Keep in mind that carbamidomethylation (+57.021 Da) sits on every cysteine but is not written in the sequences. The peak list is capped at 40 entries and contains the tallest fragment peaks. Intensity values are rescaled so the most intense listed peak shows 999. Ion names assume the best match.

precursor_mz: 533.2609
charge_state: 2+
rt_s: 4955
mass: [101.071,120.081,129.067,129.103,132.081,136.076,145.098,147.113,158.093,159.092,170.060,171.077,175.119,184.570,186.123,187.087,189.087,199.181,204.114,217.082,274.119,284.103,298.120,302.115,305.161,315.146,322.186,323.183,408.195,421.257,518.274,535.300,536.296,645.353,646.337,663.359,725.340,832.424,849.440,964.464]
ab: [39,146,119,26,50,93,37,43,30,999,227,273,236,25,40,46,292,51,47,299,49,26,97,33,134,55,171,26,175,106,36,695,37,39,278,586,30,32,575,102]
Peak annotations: 175.119 is y1, 322.186 is y2, 421.257 is y3, 535.300 is y4, 663.359 is y5, 849.440 is y6, 964.464 is y7, 217.082 is b2, 158.093 is y1-NH3, 305.161 is y2-NH3, 518.274 is y4-NH3, 646.337 is y5-NH3, 189.087 is a2, 274.119 is int DW-CO, 302.115 is int DW, 315.146 is int WQ, 101.071 is immonium Q, 120.081 is immonium F, 159.092 is immonium W
Rank 1: TDWQNVFR
Match probability: 0.99
Modified residues: none
Monoisotopic mass: 1064.5039 Da
Error: +3.1 ppm
Explained intensity: 76%
Measured neutral mass: 1064.507 Da
Cleavage: one end was not made by the enzyme
Order not fixed by the main ion series: none

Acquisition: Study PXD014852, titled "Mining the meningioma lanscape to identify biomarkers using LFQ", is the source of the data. organism=Homo sapiens. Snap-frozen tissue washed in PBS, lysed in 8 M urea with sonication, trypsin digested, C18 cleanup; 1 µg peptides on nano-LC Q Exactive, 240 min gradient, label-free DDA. Recorded for this sample: material: brain tumor tissue; clinical group: meningioma. The digest was prepared with trypsin. These are HCD spectra acquired on Q Exactive.